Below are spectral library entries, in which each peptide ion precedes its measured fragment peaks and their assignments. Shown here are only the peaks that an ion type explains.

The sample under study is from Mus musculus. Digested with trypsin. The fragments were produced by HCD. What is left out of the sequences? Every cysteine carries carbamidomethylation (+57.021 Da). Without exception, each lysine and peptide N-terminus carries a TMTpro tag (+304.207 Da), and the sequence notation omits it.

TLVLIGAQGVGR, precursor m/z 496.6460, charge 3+
(158.092,2.36) (y1-17) | (171.113,3.46) (IG internal) | (172.108,1.10) (AQ-28 internal) | (175.119,3.90) (y1) | (199.180,6.30) (LI-28 internal) |
(200.103,4.11) (AQ internal) | (215.114,2.54) (y2-17) | (227.175,1.47) (LI internal) | (232.140,6.08) (y2) | (242.150,1.14) (IGA internal) |
(257.124,1.96) (GAQ internal) | (258.648,1.50) (y5^2) | (284.197,1.43) (LIG internal) | (294.167,1.05) (y6^2) | (305.214,1.06) (whole tag) |
(314.146,1.87) (GAQG internal) | (331.209,2.85) (y3) | (371.204,1.32) (y4-17) | (379.219,2.74) (y8^2) | (388.230,21.57) (y4) |
(406.262,7.11) (b1) | (491.352,1.72) (a2) | (499.262,5.45) (y5-17) | (501.336,2.13) (b2-18) | (516.289,13.40) (y5) |
(519.346,29.42) (b2) | (587.326,17.33) (y6) | (590.419,4.38) (a3) | (618.414,82.71) (b3) | (627.320,3.64) (y7-17) |
(644.346,100.00) (y7) | (703.504,2.57) (a4) | (731.498,77.69) (b4) | (740.406,1.03) (y8-17) | (757.431,29.74) (y8) |
(844.583,4.63) (b5) | (870.515,8.79) (y9) | (901.604,2.44) (b6) | (972.641,1.01) (b7)
Match probability: 99%

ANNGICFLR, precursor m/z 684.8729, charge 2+
(120.081,39.55) (Imm-F) | (158.092,19.17) (y1-17) | (175.119,100.00) (y1) | (271.177,18.30) (y2-17) | (288.203,10.40) (y2) |
(305.214,13.80) (whole tag) | (348.257,11.63) (a1) | (376.251,32.61) (b1) | (418.245,11.89) (y3-17) | (421.190,9.10) (ICF internal) |
(435.272,12.44) (y3) | (490.295,18.32) (b2) | (578.275,19.76) (y4-17) | (595.303,13.08) (y4) | (604.337,12.41) (b3) |
(661.358,50.77) (b4) | (675.864,14.90) (precursor-18^2) | (676.359,68.22) (precursor-17^2) | (746.450,15.86) (a5) | (765.407,18.96) (y6) |
(774.442,75.96) (b5) | (862.422,13.57) (y7-17) | (879.450,22.70) (y7) | (906.476,10.24) (a6) | (934.472,45.36) (b6) |
(976.464,10.94) (y8-17) | (993.492,51.98) (y8) | (1053.550,14.57) (a7) | (1081.542,36.80) (b7)
Match probability: 99%

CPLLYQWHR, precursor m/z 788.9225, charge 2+
(136.076,3.82) (Imm-Y) | (157.108,2.04) (y1-18) | (158.092,5.34) (y1-17) | (159.092,6.18) (Imm-W) | (175.119,47.02) (y1) |
(183.149,3.79) (PL-28 internal) | (211.144,4.06) (PL internal) | (292.130,5.96) (YQ internal) | (295.152,9.85) (y2-17) | (296.150,2.71) (WH-28 internal) |
(305.215,8.38) (whole tag) | (312.178,9.37) (y2) | (324.145,5.32) (WH internal) | (324.228,3.98) (PLL internal) | (437.250,18.96) (a1) |
(465.245,50.37) (b1) | (478.209,1.60) (YQW internal) | (481.230,9.11) (y3-17) | (498.258,7.45) (y3) | (562.299,1.58) (b2) |
(609.289,1.84) (y4-17) | (615.349,3.84) (PLLYQ internal) | (626.315,6.52) (y4) | (647.387,5.20) (a3) | (675.382,18.27) (b3) |
(701.866,4.19) (b8^2) | (772.351,9.54) (y5-17) | (779.917,5.79) (precursor-18^2) | (780.409,27.56) (precursor-17^2) | (801.430,3.16) (PLLYQW internal) |
(885.442,2.15) (y6-17) | (902.463,12.83) (y6) | (923.535,2.57) (a5) | (951.527,10.57) (b5) | (1015.547,3.59) (y7) |
(1051.593,1.87) (a6) | (1079.589,18.04) (b6) | (1095.575,10.18) (y8-17) | (1112.599,100.00) (y8) | (1237.674,2.51) (a7) |
(1265.669,9.70) (b7)
Match probability: 99%

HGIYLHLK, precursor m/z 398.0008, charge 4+
(136.076,54.30) (Imm-Y) | (221.640,42.02) (b1^2) | (223.155,11.53) (LH-28 internal) | (249.160,5.80) (IY-28 internal) | (250.151,23.22) (b2^2) |
(251.150,14.03) (LH internal) | (277.155,2.92) (IY internal) | (305.214,32.86) (whole tag) | (306.693,26.93) (b3^2) | (334.176,7.34) (GIY internal) |
(342.533,3.49) (b6^3) | (351.235,23.22) (y3^2) | (388.225,36.65) (b4^2) | (407.777,4.13) (y4^2) | (414.214,7.92) (YLH internal) |
(414.279,5.91) (a1) | (442.273,11.50) (b1) | (444.767,4.73) (b5^2) | (451.320,100.00) (y1) | (489.309,5.76) (y5^2) |
(499.296,35.77) (b2) | (513.296,5.06) (b6^2) | (527.297,2.47) (IYLH internal) | (564.404,45.51) (y2) | (574.358,5.89) (y7^2) |
(584.382,3.45) (a3) | (612.379,28.32) (b3) | (701.463,14.31) (y3) | (747.446,3.59) (a4) | (775.442,28.27) (b4) |
(814.546,2.11) (y4) | (860.530,2.78) (a5) | (870.509,3.20) (b5-18) | (888.526,25.61) (b5)
Match probability: 99%